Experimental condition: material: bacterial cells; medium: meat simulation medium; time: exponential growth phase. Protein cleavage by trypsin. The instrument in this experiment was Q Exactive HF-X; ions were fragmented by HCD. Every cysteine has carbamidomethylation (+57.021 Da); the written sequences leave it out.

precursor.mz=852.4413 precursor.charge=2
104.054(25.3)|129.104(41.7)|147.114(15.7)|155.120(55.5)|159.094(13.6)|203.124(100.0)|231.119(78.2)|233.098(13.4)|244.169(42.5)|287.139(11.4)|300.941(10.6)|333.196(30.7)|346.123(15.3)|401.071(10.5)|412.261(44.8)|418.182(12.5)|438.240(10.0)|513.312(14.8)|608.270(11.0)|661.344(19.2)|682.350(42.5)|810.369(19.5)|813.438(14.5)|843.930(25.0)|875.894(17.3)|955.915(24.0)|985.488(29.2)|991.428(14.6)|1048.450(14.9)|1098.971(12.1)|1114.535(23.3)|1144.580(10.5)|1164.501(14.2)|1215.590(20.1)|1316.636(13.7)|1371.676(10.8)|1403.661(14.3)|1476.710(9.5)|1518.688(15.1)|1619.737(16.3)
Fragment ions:
- y1, 147.11
- y2, 333.20
- y5, 661.34
- y9, 1144.58
- y12, 1476.71
- b12, 1371.68
- y1-H2O, 129.10
- precursor-NH3++, 843.93
- imm. M, 104.05
- imm. W, 159.09
Peptide: KVNSMNQQIAQEWK
Chance of being right: 0.90
Not ruled out: none in contention
Modifications: none
Calculated monoisotopic mass: 1702.8461 Da
Error: +12.9 ppm
Share of listed intensity explained: 22%
Bonds covered: 5 of 13
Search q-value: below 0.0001
Observed mass: 1702.868 Da
Apparently also in the isolation window: VMMTNACMTDSTTEGDYHTPAPK, charge 3, m/z 853.37; its peaks: b2 231.12, y2 244.17, y4 412.26, y7 813.44, y9 985.49, y13 1403.66, y14 1518.69, y15 1619.74